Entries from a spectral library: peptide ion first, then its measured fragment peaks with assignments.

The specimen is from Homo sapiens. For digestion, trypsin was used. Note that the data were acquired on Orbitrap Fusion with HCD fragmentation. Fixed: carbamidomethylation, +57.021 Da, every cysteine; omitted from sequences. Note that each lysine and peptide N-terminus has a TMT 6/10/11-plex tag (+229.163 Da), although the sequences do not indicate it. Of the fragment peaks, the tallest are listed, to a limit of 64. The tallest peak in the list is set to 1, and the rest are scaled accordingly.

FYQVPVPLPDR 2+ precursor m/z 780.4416
120.080 -- 0.075 = F immonium; 144.091 -- 0.040; 158.092 -- 0.091 = y1-NH3; 169.133 -- 0.105 = VP-CO internal; 173.149 -- 0.057
175.118 -- 0.814 = y1; 183.149 -- 0.147 = PL-CO internal; 186.154 -- 0.054; 188.159 -- 0.054; 197.127 -- 0.162 = VP internal
211.143 -- 0.076 = PL internal; 213.087 -- 0.143 = PD internal; 226.260 -- 0.265; 230.113 -- 0.058; 230.170 -- 0.902 = intact tag
230.197 -- 0.073; 248.180 -- 0.067; 273.118 -- 0.109 = y2-NH3; 292.129 -- 0.080 = YQ internal; 294.177 -- 0.071
327.165 -- 0.145; 342.688 -- 0.041; 349.242 -- 0.284 = a1; 370.171 -- 0.684 = y3-NH3; 377.237 -- 0.461 = b1
384.223 -- 0.046; 387.198 -- 0.158 = y3; 407.264 -- 0.050 = PVPL internal; 512.306 -- 0.116 = a2; 540.299 -- 0.396 = b2
551.317 -- 0.043; 557.329 -- 0.094; 580.309 -- 0.172 = y5-NH3; 597.336 -- 0.317 = y5; 640.361 -- 0.263 = a3
667.352 -- 0.052; 668.359 -- 1.000 = b3; 679.361 -- 0.043; 739.438 -- 0.186; 767.427 -- 0.719 = b4
793.455 -- 0.654 = y7; 892.519 -- 0.191 = y8; 935.552 -- 0.093 = a6; 963.547 -- 0.272 = b6; 1020.583 -- 0.168 = y9
1183.639 -- 0.314 = y10; 1330.696 -- 0.177; 1331.739 -- 0.088; 1385.736 -- 0.081; 1387.742 -- 0.101
1401.745 -- 0.307; 1402.738 -- 0.362; 1404.759 -- 0.416; 1405.753 -- 0.564; 1406.779 -- 0.211
Assignment confidence: near certain, 99%

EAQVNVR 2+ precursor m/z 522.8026
133.097 -- 0.033; 142.097 -- 0.067; 158.092 -- 0.207 = y1-NH3; 169.097 -- 0.038; 173.150 -- 0.036
175.118 -- 0.902 = y1; 176.160 -- 0.031; 183.112 -- 0.035; 186.123 -- 0.093 = VN-CO internal; 186.154 -- 0.038
188.159 -- 0.083; 200.102 -- 0.114 = AQ internal; 214.118 -- 0.157 = VN internal; 226.279 -- 0.119; 230.169 -- 0.497 = intact tag
248.180 -- 0.076; 257.160 -- 0.115 = y2-NH3; 265.659 -- 0.033; 274.187 -- 0.141 = y2; 279.656 -- 0.070
294.146 -- 0.026; 299.171 -- 0.055 = AQV internal; 306.680 -- 0.080; 331.217 -- 0.190 = a1; 354.177 -- 0.063
359.212 -- 0.310 = b1; 371.203 -- 0.148 = y3-NH3; 388.230 -- 0.070 = y3; 402.257 -- 0.047 = a2; 413.215 -- 0.055 = AQVN internal
430.248 -- 0.308 = b2; 447.273 -- 0.128; 454.226 -- 0.027; 459.313 -- 0.034; 463.576 -- 0.037
470.267 -- 0.028 = y4-NH3; 487.297 -- 0.065 = y4; 501.260 -- 0.028; 513.796 -- 0.061 = precursor-H2O++; 514.290 -- 0.043 = precursor-NH3++
530.312 -- 0.137 = a3; 557.308 -- 0.035; 558.307 -- 1.000 = b3; 570.771 -- 0.031; 615.359 -- 0.065 = y5
629.381 -- 0.122 = a4; 640.355 -- 0.047 = b4-NH3; 656.379 -- 0.028; 657.376 -- 0.432 = b4; 674.402 -- 0.060
686.394 -- 0.463 = y6; 743.425 -- 0.098 = a5; 754.390 -- 0.038 = b5-NH3; 765.886 -- 0.028; 770.424 -- 0.037
771.417 -- 0.607 = b5; 815.440 -- 0.170; 842.481 -- 0.063; 869.447 -- 0.061; 870.467 -- 0.172
872.455 -- 0.067; 886.475 -- 0.334; 887.473 -- 0.950; 890.481 -- 0.741
Assignment confidence: near certain, 99%

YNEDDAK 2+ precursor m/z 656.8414
136.076 -- 0.024 = Y immonium; 156.123 -- 0.019; 157.131 -- 0.020; 158.130 -- 0.020; 173.149 -- 0.071
175.156 -- 0.065; 175.413 -- 0.015; 186.152 -- 0.068; 188.159 -- 0.071; 226.282 -- 0.079
229.166 -- 0.040; 230.170 -- 1.000 = intact tag; 248.180 -- 0.022; 313.241 -- 0.032; 365.238 -- 0.171 = a1
376.274 -- 0.198 = y1; 393.232 -- 0.188 = b1; 410.255 -- 0.028; 447.311 -- 0.626 = y2; 479.278 -- 0.042 = a2
479.358 -- 0.017; 507.277 -- 0.115 = b2; 508.265 -- 0.021; 562.337 -- 0.282 = y3; 608.324 -- 0.105 = a3
636.316 -- 0.101 = b3; 647.834 -- 0.059 = precursor-H2O++; 648.332 -- 0.087 = precursor-NH3++; 653.353 -- 0.021; 654.331 -- 0.018
677.362 -- 0.105 = y4; 695.671 -- 0.019; 751.345 -- 0.254 = b4; 768.369 -- 0.018; 788.425 -- 0.022
794.399 -- 0.036; 806.410 -- 0.055 = y5; 849.347 -- 0.028 = b5-NH3; 866.373 -- 0.475 = b5; 903.424 -- 0.042 = y6-NH3
920.447 -- 0.161 = y6; 937.407 -- 0.080 = b6; 955.413 -- 0.088; 998.417 -- 0.024; 1083.522 -- 0.131
1084.498 -- 0.039; 1137.521 -- 0.085; 1138.526 -- 0.103; 1140.547 -- 0.087; 1154.551 -- 0.224
1155.550 -- 0.480; 1159.588 -- 0.089; 1159.908 -- 0.018; 1182.508 -- 0.020
Assignment confidence: near certain, 99%